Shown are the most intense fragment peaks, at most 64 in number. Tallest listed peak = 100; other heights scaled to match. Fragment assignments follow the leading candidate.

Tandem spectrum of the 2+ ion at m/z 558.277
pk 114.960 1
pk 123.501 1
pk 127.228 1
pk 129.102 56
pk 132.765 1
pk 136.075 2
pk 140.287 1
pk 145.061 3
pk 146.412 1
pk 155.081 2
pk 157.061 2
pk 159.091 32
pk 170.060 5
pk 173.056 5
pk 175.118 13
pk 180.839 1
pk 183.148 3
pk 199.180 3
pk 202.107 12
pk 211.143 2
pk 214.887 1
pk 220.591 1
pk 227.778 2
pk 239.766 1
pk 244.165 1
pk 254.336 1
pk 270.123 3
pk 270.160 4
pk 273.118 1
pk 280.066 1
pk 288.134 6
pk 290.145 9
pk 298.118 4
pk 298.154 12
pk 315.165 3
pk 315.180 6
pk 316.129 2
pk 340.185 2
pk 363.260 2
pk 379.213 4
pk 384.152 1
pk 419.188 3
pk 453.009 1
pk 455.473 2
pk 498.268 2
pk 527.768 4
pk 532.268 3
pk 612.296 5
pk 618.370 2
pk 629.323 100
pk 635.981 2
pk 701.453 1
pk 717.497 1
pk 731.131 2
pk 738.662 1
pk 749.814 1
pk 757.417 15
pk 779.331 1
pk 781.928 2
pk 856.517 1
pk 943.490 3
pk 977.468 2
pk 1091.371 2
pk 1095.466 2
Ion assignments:
mz,ion
175.118,y1
290.145,y2
419.188,y3
532.268,y4
629.323,y5
315.165,y5²⁺
757.417,y6
379.213,y6²⁺
943.490,y7
173.056,b1
273.118,y2-NH3
612.296,y5-NH3
145.061,a1
183.148,int(PL-CO)
211.143,int(PL)
315.180,int(WK)
340.185,int(PLE)
159.091,imm. W
Rank 1: [+43.0058]-EWKPLEDR
Assignment confidence: 99%
Lower-ranked matches: n/a
PTMs: carbamylation on the N-terminus
Chemical formula: C49H74N14O16
Monoisotopic mass: 1114.5407 Da
Protein match: Choline transporter-like protein 1 (SLC44A1, Q8WWI5)
Position in protein: 17-24
Organism: Homo sapiens
Precursor neutral mass: 1114.539 Da
Order not fixed by the main ion series: none

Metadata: Taxon: Homo sapiens. Sample details: clinical group: histologically normal; time: adult; material: spinal cord; extract: basic reversed-phase peptide fractionation; method: basic reversed-phase fractionation, LTQ Orbitrap Elite; fraction: 23. The proteins had been digested by trypsin. The experiment used HCD for fragmentation.